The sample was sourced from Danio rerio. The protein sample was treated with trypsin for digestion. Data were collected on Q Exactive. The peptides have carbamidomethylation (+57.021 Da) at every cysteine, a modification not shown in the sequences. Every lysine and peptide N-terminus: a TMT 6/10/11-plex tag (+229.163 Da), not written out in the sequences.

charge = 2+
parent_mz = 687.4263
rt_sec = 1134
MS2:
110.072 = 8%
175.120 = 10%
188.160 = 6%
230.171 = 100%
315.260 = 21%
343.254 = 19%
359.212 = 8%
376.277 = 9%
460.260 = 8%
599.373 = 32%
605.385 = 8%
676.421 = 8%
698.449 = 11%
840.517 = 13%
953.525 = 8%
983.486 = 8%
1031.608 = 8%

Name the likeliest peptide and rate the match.
IAGQVAAASK, confident

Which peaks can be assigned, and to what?
230.171 = intact tag, 315.260 = a1, 343.254 = b1, 376.277 = y1, 599.373 = b4, 605.385 = y4, 676.421 = y5, 698.449 = b5, 840.517 = b7, 1031.608 = y9

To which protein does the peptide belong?
Small ribosomal subunit protein eS19 (rps19, A0A0R4IJ49), residues 141 to 150.

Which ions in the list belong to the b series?
b1, b4, b5 and b7.

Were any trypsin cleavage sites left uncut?
It has none.

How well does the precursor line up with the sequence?
Theoretical m/z 687.4295; mass error -4.6 ppm.